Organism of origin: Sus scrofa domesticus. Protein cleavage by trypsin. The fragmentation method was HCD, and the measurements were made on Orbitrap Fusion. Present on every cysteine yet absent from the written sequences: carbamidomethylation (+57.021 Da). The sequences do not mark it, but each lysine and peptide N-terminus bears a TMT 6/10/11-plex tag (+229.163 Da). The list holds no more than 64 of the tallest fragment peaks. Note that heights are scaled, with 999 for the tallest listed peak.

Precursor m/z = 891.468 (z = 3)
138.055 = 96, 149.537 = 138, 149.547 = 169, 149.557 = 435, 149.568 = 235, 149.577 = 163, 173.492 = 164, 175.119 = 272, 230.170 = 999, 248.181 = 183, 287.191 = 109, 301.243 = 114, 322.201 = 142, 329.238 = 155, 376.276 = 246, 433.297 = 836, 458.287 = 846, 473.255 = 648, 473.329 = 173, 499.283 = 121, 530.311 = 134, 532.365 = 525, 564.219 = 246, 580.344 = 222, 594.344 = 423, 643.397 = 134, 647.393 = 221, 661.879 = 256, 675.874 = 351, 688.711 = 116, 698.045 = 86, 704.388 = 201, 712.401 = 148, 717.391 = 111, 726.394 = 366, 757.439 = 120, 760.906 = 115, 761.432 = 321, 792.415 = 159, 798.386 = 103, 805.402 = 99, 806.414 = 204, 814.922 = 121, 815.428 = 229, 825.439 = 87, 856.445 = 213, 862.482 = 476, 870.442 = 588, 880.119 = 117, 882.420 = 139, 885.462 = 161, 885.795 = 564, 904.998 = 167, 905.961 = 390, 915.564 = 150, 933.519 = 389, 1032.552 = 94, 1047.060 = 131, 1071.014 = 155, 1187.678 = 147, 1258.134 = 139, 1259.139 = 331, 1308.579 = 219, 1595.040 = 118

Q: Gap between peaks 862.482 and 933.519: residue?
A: A gap of 71.037 fits alanine (A), residue mass 71.037.

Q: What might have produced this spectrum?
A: VGKGDSGQYTCQATNDVGK (very strong)

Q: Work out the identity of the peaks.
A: y(1) at 376.276; y(2) at 433.297; y(3) at 532.365; y(4) at 647.393; y(5) at 761.432; y(6) at 862.482; y(7) at 933.519; b(1) at 329.238; b(5) at 915.564; b(5)(2+) at 458.287; b(7)(2+) at 530.311; b(8) at 1187.678; b(8)(2+) at 594.344; b(9)(2+) at 675.874; b(10)(2+) at 726.394; b(11)(2+) at 806.414; b(12)(2+) at 870.442; b(13)(2+) at 905.961; b(16)(2+) at 1071.014; y(12)-H2O(2+) at 798.386; b(10)-H2O(2+) at 717.391; a(1) at 301.243; precursor-H2O(3+) at 885.462; precursor-NH3(3+) at 885.795; cleaved tag at 230.170

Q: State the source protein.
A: Titin (A0A480SN35), residues 1800 to 1818 (shared; other genes: 4).

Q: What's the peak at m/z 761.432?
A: Peak at m/z 761.432, assigned y(5): the last 5 residues (NDVGK), charge 1+.